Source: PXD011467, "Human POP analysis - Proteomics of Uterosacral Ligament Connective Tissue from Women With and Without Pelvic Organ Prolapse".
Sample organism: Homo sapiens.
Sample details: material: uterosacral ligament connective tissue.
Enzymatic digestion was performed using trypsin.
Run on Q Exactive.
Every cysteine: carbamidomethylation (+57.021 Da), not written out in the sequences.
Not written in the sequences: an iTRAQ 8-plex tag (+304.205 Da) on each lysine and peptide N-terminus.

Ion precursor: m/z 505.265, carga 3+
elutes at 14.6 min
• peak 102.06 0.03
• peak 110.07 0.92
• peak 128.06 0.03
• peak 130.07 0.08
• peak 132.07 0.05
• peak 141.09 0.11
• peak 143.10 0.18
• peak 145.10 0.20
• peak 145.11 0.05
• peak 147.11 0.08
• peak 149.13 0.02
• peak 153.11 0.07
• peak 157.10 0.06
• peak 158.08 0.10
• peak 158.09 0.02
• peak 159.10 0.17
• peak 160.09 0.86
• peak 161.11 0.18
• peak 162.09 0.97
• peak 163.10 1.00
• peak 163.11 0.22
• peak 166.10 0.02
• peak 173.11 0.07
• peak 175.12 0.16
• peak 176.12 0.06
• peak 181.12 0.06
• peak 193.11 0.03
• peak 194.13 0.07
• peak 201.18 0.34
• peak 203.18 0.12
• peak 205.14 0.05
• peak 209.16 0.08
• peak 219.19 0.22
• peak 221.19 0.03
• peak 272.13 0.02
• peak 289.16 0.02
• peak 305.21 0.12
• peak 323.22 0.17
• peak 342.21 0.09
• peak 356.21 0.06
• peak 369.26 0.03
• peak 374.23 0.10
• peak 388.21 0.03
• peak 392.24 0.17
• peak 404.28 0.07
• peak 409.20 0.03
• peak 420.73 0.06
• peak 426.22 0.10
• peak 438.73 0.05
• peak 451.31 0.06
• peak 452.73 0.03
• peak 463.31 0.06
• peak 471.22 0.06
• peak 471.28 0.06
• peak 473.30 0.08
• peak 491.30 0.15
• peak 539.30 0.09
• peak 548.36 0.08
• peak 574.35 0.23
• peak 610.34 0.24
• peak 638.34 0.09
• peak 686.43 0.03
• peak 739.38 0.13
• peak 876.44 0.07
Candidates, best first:
- SVM(ox)HEALHNR (prob. 99%)
PTMs: oxidation on M3
Molecular formula: C56[13C]7H104N21[15N]O19S
Calculated monoisotopic mass: 1512.7774 Da
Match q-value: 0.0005
Observed mass: 1512.773 Da
Annotated peaks: 175.12 is y1, 289.16 is y2, 426.22 is y3, 539.30 is y4, 610.34 is y5, 739.38 is y6, 876.44 is y7, 438.73 is y7^2, 392.24 is b1, 491.30 is b2, 638.34 is b3, 388.21 is b4^2, 452.73 is b5^2, 158.09 is y1-NH3, 272.13 is y2-NH3, 409.20 is y3-NH3, 473.30 is b2-H2O, 574.35 is b3-CH4SO, 463.31 is a2, 102.06 is imm. E, 110.07 is imm. H